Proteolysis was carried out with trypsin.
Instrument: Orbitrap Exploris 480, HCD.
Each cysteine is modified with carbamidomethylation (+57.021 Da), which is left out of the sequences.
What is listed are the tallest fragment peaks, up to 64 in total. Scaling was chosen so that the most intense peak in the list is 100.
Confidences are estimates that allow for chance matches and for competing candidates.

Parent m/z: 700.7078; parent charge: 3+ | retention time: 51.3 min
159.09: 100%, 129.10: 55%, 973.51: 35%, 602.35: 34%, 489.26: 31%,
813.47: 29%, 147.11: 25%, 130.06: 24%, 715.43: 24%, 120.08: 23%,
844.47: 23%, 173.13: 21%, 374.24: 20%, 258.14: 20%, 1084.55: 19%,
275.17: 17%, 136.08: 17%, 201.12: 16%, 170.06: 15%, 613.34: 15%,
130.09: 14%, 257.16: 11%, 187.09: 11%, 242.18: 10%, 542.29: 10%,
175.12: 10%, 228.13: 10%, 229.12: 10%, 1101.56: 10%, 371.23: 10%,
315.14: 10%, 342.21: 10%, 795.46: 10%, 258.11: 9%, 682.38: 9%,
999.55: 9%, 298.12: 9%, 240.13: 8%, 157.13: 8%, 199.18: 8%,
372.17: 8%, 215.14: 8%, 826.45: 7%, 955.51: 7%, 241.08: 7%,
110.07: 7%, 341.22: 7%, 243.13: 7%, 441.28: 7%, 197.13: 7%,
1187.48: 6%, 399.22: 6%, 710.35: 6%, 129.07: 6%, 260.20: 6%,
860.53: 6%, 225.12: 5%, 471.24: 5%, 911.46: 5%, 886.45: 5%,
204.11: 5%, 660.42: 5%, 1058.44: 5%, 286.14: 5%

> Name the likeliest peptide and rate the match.
1) LKELESLWQEEILDVQK (secure)

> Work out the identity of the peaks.
129.10 -> y1-H2O, 130.09 -> y1-NH3, 147.11 -> y1, 159.09 -> imm. W, 173.13 -> int SL-CO, 201.12 -> int SL, 215.14 -> int EL-CO, 225.12 -> int EL-H2O, 228.13 -> int VQ, 229.12 -> int LD, 242.18 -> b2, 243.13 -> int EL, 257.16 -> y2-H2O, 258.11 -> int QE, 258.14 -> y2-NH3, 275.17 -> y2, 315.14 -> int WQ, 371.23 -> b3, 372.17 -> int ELE, 374.24 -> y3, 489.26 -> y4, 542.29 -> y9-H2O++, 602.35 -> y5, 613.34 -> b5, 682.38 -> b6-H2O, 715.43 -> y6, 795.46 -> b7-H2O, 813.47 -> b7, 826.45 -> y7-H2O, 844.47 -> y7, 955.51 -> y8-H2O, 973.51 -> y8, 999.55 -> b8, 1084.55 -> y9-NH3, 1101.56 -> y9